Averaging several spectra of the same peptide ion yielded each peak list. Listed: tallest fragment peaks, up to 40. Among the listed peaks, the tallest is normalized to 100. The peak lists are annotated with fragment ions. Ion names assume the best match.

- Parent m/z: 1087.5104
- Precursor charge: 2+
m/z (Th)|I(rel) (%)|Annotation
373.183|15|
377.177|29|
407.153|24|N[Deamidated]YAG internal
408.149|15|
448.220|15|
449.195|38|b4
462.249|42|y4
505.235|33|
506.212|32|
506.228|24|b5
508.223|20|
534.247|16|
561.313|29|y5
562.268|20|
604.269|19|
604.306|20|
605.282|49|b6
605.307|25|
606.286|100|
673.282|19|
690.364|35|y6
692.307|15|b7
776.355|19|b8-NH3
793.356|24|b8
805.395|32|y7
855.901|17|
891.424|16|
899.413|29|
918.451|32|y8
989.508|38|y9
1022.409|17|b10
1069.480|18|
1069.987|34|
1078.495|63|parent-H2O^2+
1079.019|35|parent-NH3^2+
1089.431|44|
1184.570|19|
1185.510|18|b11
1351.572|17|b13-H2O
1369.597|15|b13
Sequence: VN[Deamidated]YAGVSTN[Deamidated]NYALDEVSEVK 45% or VN[Deamidated]YAGVSTNN[Deamidated]YALDEVSEVK 40% or VNYAGVSTN[Deamidated]N[Deamidated]YALDEVSEVK 10%
The doubt is over which residue is modified.

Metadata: Biological source: Zea mays. Fragmentation used: CID.